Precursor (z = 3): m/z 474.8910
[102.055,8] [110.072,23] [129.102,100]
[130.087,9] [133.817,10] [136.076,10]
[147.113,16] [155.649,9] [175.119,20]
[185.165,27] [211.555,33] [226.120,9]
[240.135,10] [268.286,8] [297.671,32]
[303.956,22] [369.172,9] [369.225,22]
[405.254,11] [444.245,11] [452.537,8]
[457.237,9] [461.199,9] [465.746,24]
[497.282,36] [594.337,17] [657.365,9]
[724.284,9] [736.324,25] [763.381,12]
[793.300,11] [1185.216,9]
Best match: TATHDDTSPGAPPR
Match probability: 90%
Modified residues: none | Precursor error: -1.6 ppm | Bond coverage: 4 of 13 | Source protein: Tenascin XB (Tnxb, A0A5F8MPH8) | Protein positions: 1986-1999 | Neutral mass: 1421.651 Da | Stretches of unproven order: T1-S8, G10-A11
Assigned peaks: 175.119 is y_1, 369.225 is y_3, 497.282 is y_5, 594.337 is y_6, 297.671 is y_6(2+), 724.284 is b_7-H2O, 226.120 is PGA internal, 110.072 is imm. H

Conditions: Organism(s): Mus musculus. The protease here was trypsin. The spectra come from Q Exactive HF, and fragmentation was by HCD.